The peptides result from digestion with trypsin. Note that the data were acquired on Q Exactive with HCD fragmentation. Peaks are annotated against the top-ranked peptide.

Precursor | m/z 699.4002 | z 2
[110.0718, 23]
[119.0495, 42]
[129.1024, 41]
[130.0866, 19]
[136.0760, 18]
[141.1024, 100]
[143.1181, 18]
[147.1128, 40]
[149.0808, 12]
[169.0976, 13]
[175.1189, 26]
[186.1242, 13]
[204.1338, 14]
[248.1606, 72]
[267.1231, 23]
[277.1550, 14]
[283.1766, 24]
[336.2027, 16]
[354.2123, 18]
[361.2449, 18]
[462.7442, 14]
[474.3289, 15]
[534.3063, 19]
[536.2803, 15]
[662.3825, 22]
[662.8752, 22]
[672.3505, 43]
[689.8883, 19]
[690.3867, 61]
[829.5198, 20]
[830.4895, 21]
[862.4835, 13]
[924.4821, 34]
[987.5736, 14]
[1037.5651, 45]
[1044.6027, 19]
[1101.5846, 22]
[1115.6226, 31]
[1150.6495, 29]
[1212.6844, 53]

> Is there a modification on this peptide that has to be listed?
Affirmative: carbamidomethylation on K1.

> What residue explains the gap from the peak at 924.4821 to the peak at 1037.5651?
Peak-to-peak difference 113.0830; matches leucine or isoleucine (L/I), residue mass 113.0841.

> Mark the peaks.
129.1024 y1-18
130.0866 y1-17
141.1024 int(PA-28)
147.1128 y1
169.0976 int(PA)
248.1606 y2
283.1766 b2
336.2027 b3-18
354.2123 b3
361.2449 y3
462.7442 b9^2+
474.3289 y4
924.4821 b9
987.5736 y9
1037.5651 b10
1044.6027 y10
1115.6226 y11
1150.6495 b11
1212.6844 y12

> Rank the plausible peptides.
- K(cam)PAGPSVTELITK | fairly high